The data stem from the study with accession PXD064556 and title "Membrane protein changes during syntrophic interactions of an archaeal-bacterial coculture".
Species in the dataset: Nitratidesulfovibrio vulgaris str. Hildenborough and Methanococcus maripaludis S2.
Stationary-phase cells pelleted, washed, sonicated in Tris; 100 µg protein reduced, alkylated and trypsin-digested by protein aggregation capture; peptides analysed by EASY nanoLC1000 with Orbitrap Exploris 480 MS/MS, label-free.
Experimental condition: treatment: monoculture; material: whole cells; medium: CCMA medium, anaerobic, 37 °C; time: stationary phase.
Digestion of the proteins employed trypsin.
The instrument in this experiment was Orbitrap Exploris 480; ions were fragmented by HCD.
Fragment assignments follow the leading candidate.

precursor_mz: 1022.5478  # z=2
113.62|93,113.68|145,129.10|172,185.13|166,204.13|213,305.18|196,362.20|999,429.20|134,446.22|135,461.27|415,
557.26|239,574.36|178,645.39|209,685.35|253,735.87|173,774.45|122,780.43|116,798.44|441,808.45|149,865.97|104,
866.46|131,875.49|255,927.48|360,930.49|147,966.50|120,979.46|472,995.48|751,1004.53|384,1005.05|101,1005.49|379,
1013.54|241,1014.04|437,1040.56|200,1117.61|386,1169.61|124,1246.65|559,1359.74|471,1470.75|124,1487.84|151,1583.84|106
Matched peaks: 204.13 [y(2) +GK], 305.18 [y(3) +T], 362.20 [y(4) +G], 461.27 [y(5) +V], 574.36 [y(6) +L], 645.39 [y(7) +A], 774.45 [y(8) +E], 875.49 [y(9) +T], 1004.53 [y(10) +E], 1117.61 [y(11) +L], 1246.65 [y(12) +E], 1359.74 [y(13) +L], 1487.84 [y(14) +K], 808.45 [y(15)++ +Q], 865.97 [y(16)++ +D], 930.49 [y(17)++ +E], 185.13 [b(2) +LA], 429.20 [b(4) +ED], 557.26 [b(5) +Q], 685.35 [b(6) +K], 798.44 [b(7) +L], 927.48 [b(8) +E], 1040.56 [b(9) +L], 1169.61 [b(10) +E], 1470.75 [b(13) +TEA], 735.87 [b(13)++], 1583.84 [b(14) +L], 129.10 [y(1)-H2O], 780.43 [b(7)-H2O], 1013.54 [prec-H2O++], 1014.04 [prec-NH3++], 866.46 [y(16)++ M+1]
Putative IDs:
* LAEDQKLELETEALVGTGK (99%)
Chemical formula: C88H150N22O33
Calculated monoisotopic mass: 2043.0736 Da
Share of listed intensity explained: 79%
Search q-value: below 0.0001
Protein match: DNA-directed RNA polymerase subunit Rpo3 (rpoD, Q6LXM8)
Location: 99-117
Protein's organism: Methanococcus maripaludis
Neutral mass: 2043.081 Da
Order not shown by the fragments: L1-A2, G18-K19